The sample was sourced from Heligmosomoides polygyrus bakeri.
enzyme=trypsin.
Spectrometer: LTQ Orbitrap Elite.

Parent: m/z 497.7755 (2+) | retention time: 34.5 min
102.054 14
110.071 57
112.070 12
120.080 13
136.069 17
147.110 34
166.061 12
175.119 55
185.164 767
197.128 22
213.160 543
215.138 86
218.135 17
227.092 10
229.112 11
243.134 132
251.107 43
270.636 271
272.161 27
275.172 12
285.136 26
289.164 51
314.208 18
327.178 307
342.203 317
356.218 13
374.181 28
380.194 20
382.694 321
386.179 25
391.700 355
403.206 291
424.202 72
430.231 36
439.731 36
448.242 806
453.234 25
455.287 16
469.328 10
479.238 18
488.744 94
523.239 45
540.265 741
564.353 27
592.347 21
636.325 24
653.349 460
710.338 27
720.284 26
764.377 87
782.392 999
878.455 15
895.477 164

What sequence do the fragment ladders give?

With m/z 497.7755 and charge 2+, the precursor has a neutral mass of 993.536 Da.

Reading the y ions from the C-terminus, with water plus a proton (19.018) as the start:
y1 175.119: +156.101 = R
y2 289.164: +114.045 = N
y3 403.206: +114.042 = N
y4 540.265: +137.059 = H
y5 653.349: +113.084 = L/I
y6 782.392: +129.043 = E
y7 895.477: +113.085 = L/I
From the last y ion to the whole peptide (MH+): 99.07 = V

b ladder, read from the N-terminal end, beginning with a proton (1.007):
b2 213.160: +212.153 = a gap (could be L/I + V, in either order)
b3 342.203: +129.043 = E
b4 455.287: +113.084 = L/I
b5 592.347: +137.060 = H
Step from the final b ion to the whole peptide (MH+ - H2O): 384.19 = unidentified residues

The matched peptide is VLEIHNNR, calculated mass 993.536 Da. The mass differences alone cannot distinguish L from I.

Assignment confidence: very strong
Fragment ions: 175.119 -> y1; 289.164 -> y2; 403.206 -> y3; 540.265 -> y4; 270.636 -> y4^2; 653.349 -> y5; 327.178 -> y5^2; 782.392 -> y6; 391.700 -> y6^2; 895.477 -> y7; 448.242 -> y7^2; 213.160 -> b2; 342.203 -> b3; 455.287 -> b4; 592.347 -> b5; 386.179 -> y3-NH3; 523.239 -> y4-NH3; 636.325 -> y5-NH3; 764.377 -> y6-H2O; 382.694 -> y6-H2O^2; 878.455 -> y7-NH3; 439.731 -> y7-NH3^2; 185.164 -> a2; 314.208 -> a3; 564.353 -> a5; 215.138 -> internal LE-CO; 243.134 -> internal LE; 356.218 -> internal LEI; 380.194 -> internal EIH; 479.238 -> internal IHNN; 102.054 -> E immonium; 110.071 -> H immonium